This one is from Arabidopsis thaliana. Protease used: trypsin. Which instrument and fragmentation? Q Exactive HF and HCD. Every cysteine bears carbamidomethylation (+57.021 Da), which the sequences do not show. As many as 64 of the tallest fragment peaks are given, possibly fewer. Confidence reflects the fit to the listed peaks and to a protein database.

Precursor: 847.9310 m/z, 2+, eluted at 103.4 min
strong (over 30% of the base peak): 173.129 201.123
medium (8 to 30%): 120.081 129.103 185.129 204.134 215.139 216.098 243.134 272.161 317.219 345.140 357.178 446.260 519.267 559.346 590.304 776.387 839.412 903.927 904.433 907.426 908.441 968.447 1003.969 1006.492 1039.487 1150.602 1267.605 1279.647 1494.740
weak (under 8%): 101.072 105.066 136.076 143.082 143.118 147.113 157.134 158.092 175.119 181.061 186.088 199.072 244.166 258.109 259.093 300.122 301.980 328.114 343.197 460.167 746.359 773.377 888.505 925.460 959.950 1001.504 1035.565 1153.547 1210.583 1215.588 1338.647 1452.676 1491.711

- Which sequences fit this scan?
  SISQEDFDTILELGK [very high, 99%]

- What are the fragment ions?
  m/z 101.072: Imm-Q
m/z 120.081: Imm-F
m/z 129.103: y1-H2O
m/z 147.113: y1
m/z 173.129: a2
m/z 201.123: b2
m/z 204.134: y2
m/z 215.139: internal TI
m/z 216.098: internal SQ
m/z 243.134: internal LE
m/z 258.109: internal QE
m/z 317.219: y3
m/z 345.140: internal SQE
m/z 446.260: y4
m/z 460.167: internal SQED
m/z 559.346: y5
m/z 839.412: precursor-NH3++
m/z 888.505: y8
m/z 1035.565: y9
m/z 1150.602: y10
m/z 1279.647: y11
m/z 1491.711: b13
m/z 1494.740: y13

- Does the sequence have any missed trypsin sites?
  None present.

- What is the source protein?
  Replication factor C subunit 1 (RFC1, Q9C587), residues 789 to 803 (shared; other genes: 4).